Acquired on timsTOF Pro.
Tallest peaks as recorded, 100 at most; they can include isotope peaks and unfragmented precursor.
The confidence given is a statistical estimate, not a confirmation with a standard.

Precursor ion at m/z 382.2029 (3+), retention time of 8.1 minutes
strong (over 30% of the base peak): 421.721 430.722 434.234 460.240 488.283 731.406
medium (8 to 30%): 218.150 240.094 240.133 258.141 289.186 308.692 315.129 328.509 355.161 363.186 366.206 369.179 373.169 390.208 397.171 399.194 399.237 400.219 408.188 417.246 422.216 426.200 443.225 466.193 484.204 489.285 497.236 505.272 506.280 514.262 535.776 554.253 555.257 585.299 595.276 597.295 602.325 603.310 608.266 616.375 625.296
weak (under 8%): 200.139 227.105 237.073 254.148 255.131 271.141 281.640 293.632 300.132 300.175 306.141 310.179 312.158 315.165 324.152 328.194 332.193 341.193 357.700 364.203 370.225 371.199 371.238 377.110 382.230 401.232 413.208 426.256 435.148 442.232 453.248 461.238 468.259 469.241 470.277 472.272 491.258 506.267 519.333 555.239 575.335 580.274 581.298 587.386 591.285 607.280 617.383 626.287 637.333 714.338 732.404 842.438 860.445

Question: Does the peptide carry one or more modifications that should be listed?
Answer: None.

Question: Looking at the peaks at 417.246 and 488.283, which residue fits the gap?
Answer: Difference 71.037, in line with alanine (A) (residue mass 71.037).

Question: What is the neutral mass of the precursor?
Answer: That works out to 1143.587 Da: (m/z − 1.00728) × 3.

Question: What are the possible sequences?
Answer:
1. GNIEDKAQAAK [near certain]

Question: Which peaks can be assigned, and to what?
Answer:
* 218.150 = y2
* 289.186 = y3
* 417.246 = y4
* 488.283 = y5
* 616.375 = y6
* 308.692 = y6++
* 731.406 = y7
* 366.206 = y7++
* 860.445 = y8
* 430.722 = y8++
* 200.139 = y2-H2O
* 399.237 = y4-H2O
* 400.219 = y4-NH3
* 300.175 = y6-NH3++
* 842.438 = y8-H2O
* 421.721 = y8-H2O++
* 422.216 = y8-NH3++
* 535.776 = y10-NH3++
* 397.171 = b4-NH3
* 271.141 = internal AQA
* 315.165 = internal DKA
* 355.161 = internal EDK-H2O
* 373.169 = internal EDK
* 443.225 = internal DKAQ
* 489.285 = y5 iso1
* 617.383 = y6 iso1
* 732.404 = y7 iso1

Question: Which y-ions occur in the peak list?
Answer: y2, y3, y4, y5, y6, y7 and y8.

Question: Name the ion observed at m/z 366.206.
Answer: The signal at m/z 366.206 corresponds to y7++, namely the last 7 residues (DKAQAAK), charge 2+.

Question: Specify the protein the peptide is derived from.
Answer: Late embryogenesis abundant protein 2 (O49817, Cicer arietinum), residues 26 to 36; the same sequence is also encoded elsewhere (other genes: 2).